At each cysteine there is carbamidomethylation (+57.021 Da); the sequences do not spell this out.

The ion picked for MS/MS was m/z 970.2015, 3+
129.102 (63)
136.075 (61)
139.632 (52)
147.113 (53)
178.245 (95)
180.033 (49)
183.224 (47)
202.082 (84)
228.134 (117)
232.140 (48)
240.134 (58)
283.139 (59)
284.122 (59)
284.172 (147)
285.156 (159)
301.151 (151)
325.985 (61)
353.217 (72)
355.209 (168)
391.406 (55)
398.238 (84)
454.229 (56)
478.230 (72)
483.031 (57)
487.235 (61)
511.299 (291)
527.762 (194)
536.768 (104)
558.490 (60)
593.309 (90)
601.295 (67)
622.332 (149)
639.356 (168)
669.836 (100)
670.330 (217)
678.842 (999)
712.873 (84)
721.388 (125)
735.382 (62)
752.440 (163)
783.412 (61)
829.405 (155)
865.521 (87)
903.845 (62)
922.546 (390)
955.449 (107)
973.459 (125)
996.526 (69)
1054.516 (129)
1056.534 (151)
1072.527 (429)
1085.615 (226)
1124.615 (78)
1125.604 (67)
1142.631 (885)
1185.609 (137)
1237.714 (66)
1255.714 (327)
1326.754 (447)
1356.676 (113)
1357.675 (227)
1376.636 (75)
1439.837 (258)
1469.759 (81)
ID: NSVGKDVEGSVINGIIALGYGLLQGVAHK
Posterior probability: 99%
Precursor error: +0.3 ppm
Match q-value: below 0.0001
Order not fixed by the main ion series: N1-S2, G4-D6, V7-E8, G9-S10, N13-G14, G25-V26
Annotation: 678.842 = b14++; 1142.631 = y11; 1326.754 = y13; 1072.527 = b11; 922.546 = y9; 1255.714 = y12; 511.299 = y5; 1439.837 = y14; 1085.615 = y10; 670.330 = b14-NH3++; 527.762 = b11-H2O++; 639.356 = y6; 355.209 = y3; 752.440 = y7; 285.156 = int(ING); 829.405 = b8; 301.151 = b3; 622.332 = y6-NH3; 284.172 = y2; 1185.609 = b12; 1054.516 = b11-H2O; 973.459 = b10; 228.134 = int(IN); 1356.676 = b14; 955.449 = b10-H2O; 536.768 = b11++; 669.836 = b14-H2O++; 593.309 = b12++; 865.521 = y8; 398.238 = int(INGI); 202.082 = b2; 1469.759 = b15; 478.230 = b10-H2O++; 601.295 = b6; 1125.604 = y11-NH3; 129.102 = y1-H2O; 735.382 = b15++; 783.412 = b16-NH3++; 487.235 = b10++; 136.075 = imm. Y; 284.122 = b3-NH3; 283.139 = b3-H2O; 147.113 = y1

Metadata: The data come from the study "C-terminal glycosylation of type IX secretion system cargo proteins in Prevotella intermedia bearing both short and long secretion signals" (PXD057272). The biological material was derived from Prevotella intermedia ATCC 25611 = DSM 20706. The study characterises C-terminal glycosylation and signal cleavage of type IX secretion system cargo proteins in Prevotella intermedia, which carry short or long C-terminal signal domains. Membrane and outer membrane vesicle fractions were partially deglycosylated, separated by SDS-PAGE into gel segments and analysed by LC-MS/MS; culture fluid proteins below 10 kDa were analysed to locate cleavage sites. Recorded for this sample: strain: ATCC 25611; medium: brain-heart infusion and tryptic soy broth with hemin, vitamin K and cysteine; time: 24 h growth. Digestion was done with trypsin. Instrument | Orbitrap Fusion Lumos.